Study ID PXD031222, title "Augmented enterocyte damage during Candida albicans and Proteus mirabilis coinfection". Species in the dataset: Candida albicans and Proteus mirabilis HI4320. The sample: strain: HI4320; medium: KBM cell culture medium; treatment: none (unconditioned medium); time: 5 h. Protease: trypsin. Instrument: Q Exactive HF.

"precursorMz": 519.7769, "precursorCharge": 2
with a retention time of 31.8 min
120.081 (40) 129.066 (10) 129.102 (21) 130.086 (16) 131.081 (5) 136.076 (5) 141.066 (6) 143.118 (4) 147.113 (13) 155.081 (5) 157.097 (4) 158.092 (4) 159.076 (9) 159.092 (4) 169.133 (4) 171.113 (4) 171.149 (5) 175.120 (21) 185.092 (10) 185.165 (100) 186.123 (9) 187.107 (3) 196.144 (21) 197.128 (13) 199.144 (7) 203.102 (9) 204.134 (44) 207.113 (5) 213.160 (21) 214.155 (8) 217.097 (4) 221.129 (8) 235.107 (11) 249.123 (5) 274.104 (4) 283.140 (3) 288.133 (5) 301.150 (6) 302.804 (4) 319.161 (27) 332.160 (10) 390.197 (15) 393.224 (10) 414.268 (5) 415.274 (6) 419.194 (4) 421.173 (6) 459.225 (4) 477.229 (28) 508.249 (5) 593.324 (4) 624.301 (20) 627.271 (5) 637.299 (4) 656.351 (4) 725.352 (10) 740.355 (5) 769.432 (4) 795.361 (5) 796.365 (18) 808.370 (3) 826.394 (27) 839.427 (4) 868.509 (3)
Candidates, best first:
* VITTFSADGK | 99%
Mods: none
Monoisotopic mass: 1037.5393 Da
Share of listed intensity explained: 68%
Bond coverage: 8 of 9
Source protein: Beta-eliminating lyase (PMI1269, B4F2W4)
Protein positions: 102-111
Order not fixed by the main ion series: V1-I2
What each peak is: imm F 120.08; y1-H2O+ 129.10; y1-NH3+ 130.09; internal SA-CO 131.08; internal SA-H2O 141.07; y1+ 147.11; internal SA 159.08; internal TT-H2O 185.09; a2+ 185.17; y2-H2O+ 186.12; y2-NH3+ 187.11; internal TT 203.10; y2+ 204.13; internal FS-CO 207.11; b2+ 213.16; internal FS-H2O 217.10; internal TF-CO 221.13; internal FS 235.11; internal TF 249.12; internal SAD 274.10; y3-H2O+ 301.15; y3+ 319.16; y4+ 390.20; internal FSAD 421.17; y5-H2O+ 459.23; y5+ 477.23; y6+ 624.30; y7+ 725.35; y8+ 826.39